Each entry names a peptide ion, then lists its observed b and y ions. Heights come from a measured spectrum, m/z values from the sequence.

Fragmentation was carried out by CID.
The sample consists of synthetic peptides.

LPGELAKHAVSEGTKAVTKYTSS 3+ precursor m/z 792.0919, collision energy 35
1082.566 <100> = y21++,
833.426 <91> = y16++,
844.970 <87> = b17++,
686.336 <66> = y6,
959.541 <66> = b19++,
759.917 <61> = b15++,
932.992 <61> = y18++,
856.441 <59> = y8,
989.534 <54> = y19++,
1041.073 <54> = b20++,
709.424 <50> = b7,
764.896 <50> = y15++,
895.494 <43> = b18++,
897.473 <41> = y17++,
679.844 <34> = y13++,
984.536 <34> = y9,
571.806 <30> = y11++,
1054.055 <29> = y20++,
397.208 <27> = b4,
581.329 <27> = b6,
695.870 <27> = b14++,
1016.589 <27> = b10,
616.835 <25> = b12++,
729.378 <25> = y14++,
585.288 <23> = y5,
1085.584 <23> = y10,
1131.092 <21> = y22++,
1091.597 <20> = b21++,
1232.663 <20> = b12,
645.346 <16> = b13++,
1142.605 <16> = y11,
492.772 <14> = y9++,
508.798 <14> = b10++,
636.328 <14> = y12++,
846.483 <14> = b8,
510.292 <12> = b5,
917.520 <12> = b9,
1358.680 <12> = y13,
457.193 <11> = y4,
552.314 <9> = b11++,
795.436 <9> = b16++,
459.264 <7> = b9++,
1103.621 <7> = b11,
393.206 <5> = y7++,
543.295 <5> = y10++,
1135.113 <5> = b22++,
1271.648 <5> = y12,
1390.733 <5> = b14,
294.130 <4> = y3,
355.216 <4> = b7++,
423.745 <4> = b8++,
428.724 <4> = y8++,
1289.685 <4> = b13,
1457.748 <4> = y14,
268.166 <2> = b3,
1528.785 <2> = y15

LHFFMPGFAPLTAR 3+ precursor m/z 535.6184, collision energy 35
557.341 <100> = y5,
524.757 <97> = b9++,
279.174 <50> = y5++,
489.239 <33> = b8++,
465.264 <22> = y9++,
1048.507 <19> = b9,
628.378 <16> = y6,
314.692 <12> = y6++,
676.328 <11> = b5,
347.204 <9> = y3,
460.288 <7> = y4,
629.826 <7> = b11++,
977.470 <7> = b8,
677.852 <5> = y12++,
680.350 <5> = b12++,
830.402 <5> = b7,
573.284 <4> = b10++,
387.194 <3> = b6++,
388.227 <3> = y7++,
775.446 <3> = y7,
246.156 <2> = y2,
415.705 <2> = b7++,
832.468 <2> = y8

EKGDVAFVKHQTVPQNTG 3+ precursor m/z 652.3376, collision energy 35
720.386 <100> = b13++,
516.241 <82> = y5,
615.310 <41> = y6,
849.434 <41> = y16++,
832.941 <22> = b15++,
889.963 <21> = b16++,
763.410 <9> = y14++,
600.299 <5> = b6,
620.328 <5> = b11++,
555.289 <4> = y10++,
713.875 <4> = y13++,
291.130 <3> = y3,
556.298 <3> = b10++,
604.823 <3> = y11++,
768.912 <3> = b14++,
846.436 <3> = b8,
430.193 <1> = b4,
670.852 <1> = b12++,
747.367 <1> = b7,
820.923 <1> = y15++

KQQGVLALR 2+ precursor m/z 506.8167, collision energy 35
756.473 <100> = y7,
884.531 <81> = y8,
628.414 <46> = y6,
472.324 <37> = y4,
359.240 <18> = y3,
442.769 <16> = y8++,
257.161 <10> = b2,
288.203 <9> = y2,
571.393 <8> = y5,
175.119 <7> = y1,
838.515 <7> = b8,
654.393 <4> = b6,
385.219 <3> = b3,
541.309 <3> = b5,
725.430 <3> = b7,
271.158 <1> = b5++

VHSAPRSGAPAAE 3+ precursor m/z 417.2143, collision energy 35
551.791 <100> = b12++,
516.273 <31> = b11++,
148.060 <7> = y1,
368.198 <7> = b7++,
219.098 <4> = y2,
432.228 <3> = b9++,
507.254 <2> = y11++

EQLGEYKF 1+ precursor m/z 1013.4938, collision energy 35
756.393 <100> = y6,
720.320 <95> = b6,
457.245 <63> = y3,
848.415 <49> = b7,
884.451 <48> = y7,
643.309 <37> = y5,
557.257 <32> = b5,
586.287 <8> = y4,
428.214 <5> = b4,
371.193 <4> = b3,
294.181 <2> = y2

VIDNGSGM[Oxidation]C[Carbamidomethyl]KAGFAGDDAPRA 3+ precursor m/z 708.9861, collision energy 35
956.899 <100> = y19++,
772.358 <25> = y8,
701.321 <24> = y7,
842.364 <18> = y17++,
899.386 <18> = y18++,
668.309 <14> = y13++,
770.338 <13> = y15++,
813.854 <12> = y16++,
414.246 <11> = y4,
529.273 <10> = y5,
644.300 <9> = y6,
856.356 <8> = b17++,
976.448 <8> = y10,
677.300 <6> = b13++,
798.843 <6> = b16++,
919.427 <6> = y9,
343.209 <5> = y3,
741.827 <4> = y14++,
891.875 <4> = b18++,
328.187 <3> = b3,
588.294 <3> = y12++,
603.766 <3> = b12++,
790.340 <3> = b8,
1047.485 <3> = y11,
213.160 <2> = b2,
442.230 <2> = b4,
460.217 <2> = y9++,
524.246 <2> = y11++,
575.255 <2> = b11++,
586.283 <2> = b6,
643.305 <2> = b7,
950.371 <2> = b9,
386.683 <1> = y8++,
488.728 <1> = y10++,
499.251 <1> = b5,
940.401 <1> = b19++

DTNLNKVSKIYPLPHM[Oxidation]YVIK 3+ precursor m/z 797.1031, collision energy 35
1113.626 <100> = b10,
903.476 <89> = y7,
638.848 <78> = b11++,
557.317 <53> = b10++,
759.431 <37> = y12++,
1276.690 <36> = b11,
785.415 <34> = b7,
452.241 <33> = y7++,
1122.098 <27> = b19++,
973.550 <26> = y16++,
743.917 <25> = b13++,
1065.556 <23> = b18++,
669.364 <21> = y5,
558.252 <16> = b5,
687.375 <16> = b12++,
916.529 <16> = y15++,
1000.542 <16> = b9,
1016.560 <14> = y8,
852.481 <12> = y14++,
695.384 <11> = y11++,
872.447 <11> = b8,
331.125 <10> = b3,
686.347 <10> = b6,
934.490 <10> = b16++,
444.209 <8> = b4,
1087.114 <8> = y18++,
522.329 <7> = y4,
860.973 <7> = b15++,
1030.092 <7> = y17++,
260.197 <5> = y2,
500.775 <5> = b9++,
806.423 <5> = y6,
1016.022 <5> = b17++,
359.265 <4> = y3,
508.784 <4> = y8++,
1486.826 <4> = b13,
403.715 <3> = y6++,
1389.760 <3> = y11,
436.727 <1> = b8++